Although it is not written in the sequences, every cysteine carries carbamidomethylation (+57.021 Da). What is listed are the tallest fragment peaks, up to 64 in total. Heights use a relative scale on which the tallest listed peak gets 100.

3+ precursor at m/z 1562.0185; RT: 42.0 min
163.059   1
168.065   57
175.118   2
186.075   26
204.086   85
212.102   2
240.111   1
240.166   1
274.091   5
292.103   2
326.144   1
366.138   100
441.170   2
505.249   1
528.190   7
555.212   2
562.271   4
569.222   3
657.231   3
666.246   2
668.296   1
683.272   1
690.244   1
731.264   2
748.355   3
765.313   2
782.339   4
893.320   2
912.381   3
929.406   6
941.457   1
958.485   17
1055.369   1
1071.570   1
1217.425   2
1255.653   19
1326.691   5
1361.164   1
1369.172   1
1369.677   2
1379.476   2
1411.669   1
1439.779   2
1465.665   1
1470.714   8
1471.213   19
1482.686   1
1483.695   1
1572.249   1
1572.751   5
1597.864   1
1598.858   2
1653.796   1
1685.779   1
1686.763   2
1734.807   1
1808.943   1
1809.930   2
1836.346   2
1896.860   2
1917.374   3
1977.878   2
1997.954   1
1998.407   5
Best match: NPNNDQVFPNGTLAPSIPIWGGSWR carrying about 1947 Da of N-glycan of unsettled composition
How sure: good
Lower-ranked matches: nothing close
Fragment assignments:
175.118  y1
505.249  y4
562.271  y5
748.355  y6
958.485  y8
1071.570  y9
1255.653  y11
1326.691  y12
1439.779  y13
1808.943  y17
212.102  b2
326.144  b3
555.212  b5
683.272  b6
782.339  b7
929.406  b8
1482.686  b14
941.457  y8-NH3
666.246  b6-NH3
765.313  b7-NH3
912.381  b8-NH3
1465.665  b14-NH3
168.065  ox HexNAc-2H2O
186.075  ox HexNAc-H2O
204.086  ox HexNAc
366.138  ox HexHexNAc
528.190  ox Hex2HexNAc
1369.172  Y0^2
1470.714  Y1^2
1572.249  Y2^2
441.170  PNND internal
668.296  PNNDQV internal
1369.677  Y0^2 isotope
1471.213  Y1^2 isotope
1483.695  b14 isotope

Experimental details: Digested with trypsin. Spectra were acquired by HCD fragmentation.